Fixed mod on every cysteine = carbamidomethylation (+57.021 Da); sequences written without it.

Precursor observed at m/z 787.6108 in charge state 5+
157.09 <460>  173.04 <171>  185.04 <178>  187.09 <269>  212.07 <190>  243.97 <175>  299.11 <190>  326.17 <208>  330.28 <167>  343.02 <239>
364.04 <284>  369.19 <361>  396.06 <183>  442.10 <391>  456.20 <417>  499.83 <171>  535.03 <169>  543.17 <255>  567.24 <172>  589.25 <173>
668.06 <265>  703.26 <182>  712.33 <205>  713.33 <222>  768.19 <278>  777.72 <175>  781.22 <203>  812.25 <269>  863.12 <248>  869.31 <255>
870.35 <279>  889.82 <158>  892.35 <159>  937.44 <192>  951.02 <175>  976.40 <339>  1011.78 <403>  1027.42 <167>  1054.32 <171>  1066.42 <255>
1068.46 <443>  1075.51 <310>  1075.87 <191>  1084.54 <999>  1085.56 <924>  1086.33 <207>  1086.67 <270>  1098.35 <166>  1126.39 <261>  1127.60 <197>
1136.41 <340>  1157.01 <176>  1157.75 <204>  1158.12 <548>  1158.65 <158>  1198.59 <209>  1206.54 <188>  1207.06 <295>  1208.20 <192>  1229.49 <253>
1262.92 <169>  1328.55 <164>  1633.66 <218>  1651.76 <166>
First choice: AISNNEADAVTLD(-18.01)GGLVYEAGLKPNNLKPVVAEFHGTK
P(correct): 25%
Close rivals: AISNNEAD(-18.01)AVTLDGGLVYEAGLKPNNLKPVVAEFHGTK (prob. 5%)
Precursor neutral mass: 3933.018 Da
Fragment ions (best match):
* 157.09 = a(2)
* 185.04 = b(2)
* 369.19 = b(4)-NH3
* 442.10 = y(4)
* 589.25 = y(5)
* 777.72 = y(14)++
* 869.31 = b(9)-NH3
* 870.35 = y(8)-H2O
* 951.02 = b(28)+++
* 1068.46 = b(11)-H2O
* 1075.51 = y(20)++
* 1084.54 = y(10)
* 1157.01 = y(21)++
* 1206.54 = y(22)++
* 1262.92 = y(23)++

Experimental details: The digesting enzyme was trypsin. Peptides were fragmented with HCD. The fragment scans are low resolution (about ±0.5 m/z).